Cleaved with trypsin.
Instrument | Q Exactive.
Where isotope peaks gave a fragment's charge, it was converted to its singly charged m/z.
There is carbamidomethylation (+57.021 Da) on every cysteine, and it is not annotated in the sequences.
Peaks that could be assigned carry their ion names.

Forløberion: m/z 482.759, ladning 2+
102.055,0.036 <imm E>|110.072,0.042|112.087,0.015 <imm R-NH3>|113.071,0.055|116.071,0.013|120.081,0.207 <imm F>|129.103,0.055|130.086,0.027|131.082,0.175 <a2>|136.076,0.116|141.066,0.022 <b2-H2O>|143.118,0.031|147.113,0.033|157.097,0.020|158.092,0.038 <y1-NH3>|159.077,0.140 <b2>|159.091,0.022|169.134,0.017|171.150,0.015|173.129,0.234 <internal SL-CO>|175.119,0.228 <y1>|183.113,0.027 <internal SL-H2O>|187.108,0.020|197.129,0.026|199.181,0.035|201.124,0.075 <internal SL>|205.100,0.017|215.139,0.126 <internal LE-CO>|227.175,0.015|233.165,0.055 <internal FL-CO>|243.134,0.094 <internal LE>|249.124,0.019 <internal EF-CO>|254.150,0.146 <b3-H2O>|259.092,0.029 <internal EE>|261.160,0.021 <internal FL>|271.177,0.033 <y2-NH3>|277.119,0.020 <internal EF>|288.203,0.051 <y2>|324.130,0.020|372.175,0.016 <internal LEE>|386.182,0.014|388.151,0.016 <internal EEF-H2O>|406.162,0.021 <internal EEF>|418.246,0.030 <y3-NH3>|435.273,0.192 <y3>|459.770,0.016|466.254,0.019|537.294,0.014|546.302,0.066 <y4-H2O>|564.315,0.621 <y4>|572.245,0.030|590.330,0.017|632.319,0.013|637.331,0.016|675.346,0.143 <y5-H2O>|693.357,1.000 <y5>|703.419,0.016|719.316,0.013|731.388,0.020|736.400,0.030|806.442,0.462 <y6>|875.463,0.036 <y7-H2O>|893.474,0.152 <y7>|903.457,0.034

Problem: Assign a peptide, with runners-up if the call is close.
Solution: ASLEEFLR
Estimated confidence: 99%
Alternative assignments: none close

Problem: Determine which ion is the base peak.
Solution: m/z 693.357 corresponds to y5, i.e. the last 5 residues (EEFLR), charge 1+.

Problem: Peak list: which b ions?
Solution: b2.

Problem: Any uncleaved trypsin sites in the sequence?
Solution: Zero missed sites.